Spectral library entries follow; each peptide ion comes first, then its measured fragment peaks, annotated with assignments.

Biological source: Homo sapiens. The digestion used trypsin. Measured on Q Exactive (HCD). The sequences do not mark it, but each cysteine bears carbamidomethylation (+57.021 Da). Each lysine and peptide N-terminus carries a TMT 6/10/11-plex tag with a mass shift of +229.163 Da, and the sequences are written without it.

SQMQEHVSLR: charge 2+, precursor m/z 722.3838
110.071 | 53 [imm(H)];
175.119 | 71 [y1];
178.185 | 78;
178.192 | 83;
212.103 | 33;
230.170 | 97 [tag ion];
230.177 | 14;
248.181 | 100;
266.113 | 13;
283.140 | 44;
288.204 | 13 [y2];
343.254 | 13;
375.236 | 19 [y3];
412.183 | 25;
445.262 | 18 [b2];
471.738 | 18;
476.247 | 20;
485.736 | 89 [b6 2+];
535.269 | 31 [b7 2+];
576.302 | 17 [b3];
578.785 | 19 [b8 2+];
593.329 | 15;
611.363 | 31 [y5];
700.977 | 20;
704.362 | 44 [b4];
708.072 | 20;
713.378 | 28 [precursor-H2O 2+];
805.411 | 16 [a5];
820.382 | 44;
833.405 | 96 [b5];
919.450 | 23;
970.463 | 35 [b6];
999.511 | 16 [y8];
1032.535 | 14;
1069.527 | 14 [b7];
1127.563 | 13 [y9];
1214.594 | 28;
1285.633 | 50;
1288.645 | 44;
1289.641 | 53
Est. probability: 0.99

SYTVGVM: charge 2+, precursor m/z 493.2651
101.071 | 2;
104.053 | 5 [imm(M)];
133.032 | 7;
136.076 | 1 [imm(Y)];
150.058 | 17 [y1];
157.097 | 2;
173.150 | 6;
175.119 | 3;
176.160 | 6;
178.185 | 2;
178.191 | 3;
186.153 | 3;
188.160 | 3;
229.186 | 2;
230.170 | 100 [tag ion];
289.207 | 1 [a1];
303.178 | 1;
317.203 | 5 [b1];
365.239 | 52;
368.229 | 1;
393.234 | 53;
410.261 | 63;
452.271 | 3 [a2];
462.256 | 1 [b2-H2O];
480.266 | 11 [b2];
488.312 | 1;
537.288 | 3;
553.319 | 6 [a3];
563.303 | 9 [b3-H2O];
581.314 | 31 [b3];
601.396 | 1;
636.356 | 1;
652.388 | 5 [a4];
662.372 | 3 [b4-H2O];
680.383 | 12 [b4];
693.414 | 2;
709.409 | 2 [a5];
737.404 | 34 [b5];
808.479 | 2;
827.517 | 2
Est. probability: 0.99